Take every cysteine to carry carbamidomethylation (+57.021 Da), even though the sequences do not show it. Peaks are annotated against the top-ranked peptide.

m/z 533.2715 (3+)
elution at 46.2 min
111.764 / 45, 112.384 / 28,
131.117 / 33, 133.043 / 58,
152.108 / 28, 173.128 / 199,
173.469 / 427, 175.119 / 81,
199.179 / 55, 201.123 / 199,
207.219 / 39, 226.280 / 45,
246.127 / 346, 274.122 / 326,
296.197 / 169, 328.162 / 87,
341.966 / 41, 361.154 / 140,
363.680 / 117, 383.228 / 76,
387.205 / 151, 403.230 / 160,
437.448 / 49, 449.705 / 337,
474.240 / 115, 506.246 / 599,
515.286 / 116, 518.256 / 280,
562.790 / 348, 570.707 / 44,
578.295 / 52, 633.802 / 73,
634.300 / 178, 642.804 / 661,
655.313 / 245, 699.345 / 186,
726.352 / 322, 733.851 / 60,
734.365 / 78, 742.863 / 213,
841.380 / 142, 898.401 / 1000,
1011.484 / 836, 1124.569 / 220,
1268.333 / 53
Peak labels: y8 (898.401) | y9 (1011.484) | y11++ (642.804) | y9++ (506.246) | y10++ (562.790) | IC-CO internal (246.127) | y8++ (449.705) | IC internal (274.122) | y6 (726.352) | y4 (518.256) | y5 (655.313) | y10 (1124.569) | y13++ (742.863) | b2 (201.123) | a2 (173.128) | y12++ (699.345) | b3-H2O (296.197) | y3 (403.230) | ICI internal (387.205) | y7 (841.380) | SIC internal (361.154) | y6++ (363.680) | b4 (474.240) | y5++ (328.162) | y1 (175.119) | y11-H2O++ (633.802) | y13-H2O++ (733.851) | C(cam) immonium (133.043)
Call: LSICILGDAHDLDR
How sure: confident
Modified residues: only the fixed ones
Calculated mass: 1596.7930 Da
Precursor mass error: -0.2 ppm
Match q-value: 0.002
Observed mass: 1596.793 Da

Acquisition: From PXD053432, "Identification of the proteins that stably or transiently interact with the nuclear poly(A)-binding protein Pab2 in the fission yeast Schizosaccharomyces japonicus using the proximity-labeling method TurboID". Organism of origin: Schizosaccharomyces japonicus. Experimental condition: material: vegetative cells; genotype: Pab2-TurboID fusion; treatment: bait: Pab2-TurboID proximity labeling; extract: streptavidin enrichment of biotinylated proteins. Proteolysis was carried out with trypsin. MS2 spectra: HCD, acquired on Orbitrap Fusion.